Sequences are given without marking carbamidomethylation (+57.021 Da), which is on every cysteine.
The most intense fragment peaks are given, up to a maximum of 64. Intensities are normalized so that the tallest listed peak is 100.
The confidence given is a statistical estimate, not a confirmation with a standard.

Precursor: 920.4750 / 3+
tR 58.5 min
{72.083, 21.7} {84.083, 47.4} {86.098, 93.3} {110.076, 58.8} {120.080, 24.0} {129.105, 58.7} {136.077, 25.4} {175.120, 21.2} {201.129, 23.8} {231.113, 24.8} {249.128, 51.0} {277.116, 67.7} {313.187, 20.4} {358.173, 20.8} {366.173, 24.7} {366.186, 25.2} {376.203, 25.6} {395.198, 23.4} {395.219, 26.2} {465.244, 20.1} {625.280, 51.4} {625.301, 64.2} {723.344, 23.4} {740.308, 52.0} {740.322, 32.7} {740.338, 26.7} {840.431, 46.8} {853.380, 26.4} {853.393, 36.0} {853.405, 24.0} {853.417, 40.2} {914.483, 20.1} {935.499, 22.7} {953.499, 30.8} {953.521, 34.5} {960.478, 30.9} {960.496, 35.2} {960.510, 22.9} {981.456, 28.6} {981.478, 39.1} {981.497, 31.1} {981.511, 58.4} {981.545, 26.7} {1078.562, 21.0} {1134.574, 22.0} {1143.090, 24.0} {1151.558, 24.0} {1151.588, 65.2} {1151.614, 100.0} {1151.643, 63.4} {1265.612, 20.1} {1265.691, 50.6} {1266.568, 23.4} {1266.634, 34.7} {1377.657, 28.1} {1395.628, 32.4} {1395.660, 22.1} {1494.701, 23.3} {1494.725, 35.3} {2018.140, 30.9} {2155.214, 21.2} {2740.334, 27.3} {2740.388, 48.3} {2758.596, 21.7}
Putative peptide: EFVVEHVLAQLVEDGIKLDTEGYR 99%
Calculated monoisotopic mass: 2758.4178 Da | Error: -5.3 ppm | Bond coverage: 15 of 23 | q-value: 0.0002 | Protein: S-adenosylmethionine synthase (metK, A0ABN8V6U5) | Species: Streptomyces globisporus
Peak assignments: 72.083 is V immonium, 86.098 is L/I immonium, 120.080 is F immonium, 136.077 is Y immonium, 175.120 is y1, 249.128 is a2, 277.116 is b2, 313.187 is int(LAQ), 358.173 is b3-H2O, 395.198 is y3, 465.244 is int(VVEH), 625.301 is y5, 723.344 is b6-H2O, 740.322 is y6, 840.431 is b7, 853.405 is y7, 914.483 is prec-H2O+++, 935.499 is b8-H2O, 953.499 is b8, 960.510 is y17++, 981.497 is y8, 1078.562 is y19++, 1134.574 is b10-H2O, 1143.090 is y20++, 1151.614 is y10, 1265.691 is b11, 1266.634 is y11, 1377.657 is y12-H2O, 1395.660 is y12, 1494.725 is y13

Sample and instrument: Taxon: Streptomyces globisporus. Experimental condition: material: mycelium; setting: rhizosphere isolate of wild medicinal plants; medium: ISP-4 broth; time: 3 days growth; extract: intracellular proteins, tryptic digest. The protease here was trypsin. Spectrometer: TripleTOF 5600.